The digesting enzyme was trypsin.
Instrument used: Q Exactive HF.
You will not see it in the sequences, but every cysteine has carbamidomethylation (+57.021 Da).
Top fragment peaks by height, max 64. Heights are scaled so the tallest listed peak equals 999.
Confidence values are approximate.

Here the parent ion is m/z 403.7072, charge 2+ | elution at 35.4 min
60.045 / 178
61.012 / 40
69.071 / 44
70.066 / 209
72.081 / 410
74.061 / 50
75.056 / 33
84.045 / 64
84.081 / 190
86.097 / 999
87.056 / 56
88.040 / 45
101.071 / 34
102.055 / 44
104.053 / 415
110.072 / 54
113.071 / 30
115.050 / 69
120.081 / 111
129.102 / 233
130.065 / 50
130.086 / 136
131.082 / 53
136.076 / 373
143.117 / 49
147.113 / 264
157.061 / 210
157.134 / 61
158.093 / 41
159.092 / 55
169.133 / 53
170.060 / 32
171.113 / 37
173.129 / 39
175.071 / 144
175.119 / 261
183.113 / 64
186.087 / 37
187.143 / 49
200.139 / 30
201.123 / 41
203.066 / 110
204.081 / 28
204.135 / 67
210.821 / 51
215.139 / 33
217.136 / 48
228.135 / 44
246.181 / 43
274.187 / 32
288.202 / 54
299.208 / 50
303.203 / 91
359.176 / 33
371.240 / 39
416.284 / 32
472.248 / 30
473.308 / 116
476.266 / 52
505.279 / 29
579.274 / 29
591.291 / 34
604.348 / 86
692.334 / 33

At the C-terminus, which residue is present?
The residue is lysine (K).

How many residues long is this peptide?
A total of 8 residues.

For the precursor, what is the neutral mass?
The neutral mass is 805.400 Da, from (m/z − 1.00728) × 2.

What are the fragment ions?
y1 +K = 147.11; y2 +V = 246.18; y3 +G = 303.20; y4 +L = 416.28; y5 +G = 473.31; y6 +M = 604.35; b2 +SD = 203.07; y1-H2O = 129.10; y1-NH3 = 130.09; a1 = 60.05; a2 = 175.07; GL-CO internal = 143.12; GL internal = 171.11; GLG internal = 228.14; MGLG internal = 359.18; imm(V) = 72.08; imm(K-NH3) = 84.08; imm(L/I) = 86.10; imm(D) = 88.04; imm(M) = 104.05

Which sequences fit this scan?
SDMGLGVK, probability 99%